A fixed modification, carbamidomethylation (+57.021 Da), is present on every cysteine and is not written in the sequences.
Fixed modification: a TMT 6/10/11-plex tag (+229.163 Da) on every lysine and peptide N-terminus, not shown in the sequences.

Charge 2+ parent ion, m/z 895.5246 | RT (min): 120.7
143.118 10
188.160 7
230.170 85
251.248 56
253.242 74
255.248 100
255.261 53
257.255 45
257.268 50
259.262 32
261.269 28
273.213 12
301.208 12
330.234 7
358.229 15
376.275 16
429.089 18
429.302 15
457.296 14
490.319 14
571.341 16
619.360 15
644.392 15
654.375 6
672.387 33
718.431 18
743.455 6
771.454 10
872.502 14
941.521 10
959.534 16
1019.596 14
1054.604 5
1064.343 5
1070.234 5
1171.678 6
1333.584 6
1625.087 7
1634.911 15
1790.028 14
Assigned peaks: [(376.275, "y1 +K"), (490.319, "y2 +N"), (619.360, "y3 +E"), (718.431, "y4 +V"), (1019.596, "y7 +TSL"), (301.208, "b1 +A"), (358.229, "b2 +G"), (457.296, "b3 +V"), (571.341, "b4 +N"), (672.387, "b5 +T"), (771.454, "b6 +V"), (872.502, "b7 +T"), (959.534, "b8 +S"), (1171.678, "b10 +LV"), (654.375, "b5-H2O"), (941.521, "b8-H2O"), (1054.604, "b9-H2O"), (273.213, "a1"), (330.234, "a2"), (429.302, "a3"), (644.392, "a5"), (230.170, "intact tag")]
Interpretation: AGVNTVTSLVENK
Estimated confidence: 99%
Mods: only the fixed ones | Calculated mass: 1789.0351 Da | Precursor mass error: -0.3 ppm | Matched intensity: 41% | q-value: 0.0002 | Protein: 60S ribosomal protein L7a (A0A3Q2E8Q3) | Species: Cyprinodon variegatus

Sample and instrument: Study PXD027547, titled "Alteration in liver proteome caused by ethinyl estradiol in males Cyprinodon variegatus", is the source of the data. The sample is from Cyprinodon variegatus. Conditions of this sample: run type: fraction series; material: liver; sex: male; TMT mix: 5 ethinyl estradiol 100 ng/L pools and 5 solvent control (DMSO) pools; time: 7 days exposure. The protease here was trypsin. For these measurements the instrument was LTQ Orbitrap Elite.